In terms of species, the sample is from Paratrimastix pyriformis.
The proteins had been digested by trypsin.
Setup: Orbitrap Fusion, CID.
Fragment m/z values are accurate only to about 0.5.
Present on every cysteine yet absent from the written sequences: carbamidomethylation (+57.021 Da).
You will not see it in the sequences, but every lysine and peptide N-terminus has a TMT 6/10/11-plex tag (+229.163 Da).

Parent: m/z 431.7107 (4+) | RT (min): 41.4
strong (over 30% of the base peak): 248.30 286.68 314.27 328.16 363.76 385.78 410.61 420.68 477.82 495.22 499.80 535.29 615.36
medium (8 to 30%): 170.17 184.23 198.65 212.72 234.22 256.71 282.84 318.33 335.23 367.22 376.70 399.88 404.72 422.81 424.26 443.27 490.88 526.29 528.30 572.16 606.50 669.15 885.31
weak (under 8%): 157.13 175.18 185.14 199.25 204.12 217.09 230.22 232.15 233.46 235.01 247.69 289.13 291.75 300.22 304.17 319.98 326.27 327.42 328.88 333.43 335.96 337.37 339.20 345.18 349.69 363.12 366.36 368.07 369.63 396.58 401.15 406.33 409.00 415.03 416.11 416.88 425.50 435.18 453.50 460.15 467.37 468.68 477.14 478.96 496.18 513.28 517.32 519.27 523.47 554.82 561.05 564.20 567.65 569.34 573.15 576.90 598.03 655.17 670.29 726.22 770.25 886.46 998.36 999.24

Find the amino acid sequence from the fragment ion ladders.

Precursor m/z 431.7107, charge 4+, neutral mass 1722.814 Da.

y ladder as read from the C-terminus, with water plus a proton (19.018) as the base:
y1 175.18: +156.16 = R
y2 304.17: +128.99 = E
y3 435.18: +131.01 = M
y4 572.16: +136.98 = H
y5 669.15: +96.99 = P
y6 770.25: +101.10 = T
y7 885.31: +115.06 = D
y8 998.36: +113.05 = L/I
End of the y ladder to MH+: 725.46 = unidentified residues

b series, N-terminal residue first, counted from a proton (1.007):
b1 367.22: +366.21 = H with the terminal +229.16
b2 424.26: +57.04 = G
b3 495.22: +70.96 = A
b4 655.17: +159.95 = C(+57.02)
b5 726.22: +71.05 = A

Assigned peptide HGACALDTPHMER, theoretical mass 1722.813 Da. Telling L from I takes more than these masses.

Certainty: 99%
Matched peaks: 175.18 = y1, 184.23 = b1++, 212.72 = b2++, 248.30 = b3++, 286.68 = y4++, 304.17 = y2, 328.16 = b4++, 335.23 = y5++, 339.20 = a1, 363.76 = b5++, 367.22 = b1, 368.07 = b1 iso1, 376.70 = y6-H2O++, 385.78 = y6++, 410.61 = y10+++, 420.68 = b6++, 424.26 = b2, 435.18 = y3, 443.27 = y7++, 477.82 = b7++, 490.88 = y8-H2O++, 495.22 = b3, 496.18 = b3 iso1, 499.80 = y8++, 526.29 = y9-H2O++, 528.30 = b8++, 535.29 = y9++, 572.16 = y4, 573.15 = y4 iso1, 615.36 = y10++, 655.17 = b4, 669.15 = y5, 670.29 = y5 iso1, 726.22 = b5, 770.25 = y6, 885.31 = y7, 886.46 = y7 iso1, 998.36 = y8, 999.24 = y8 iso1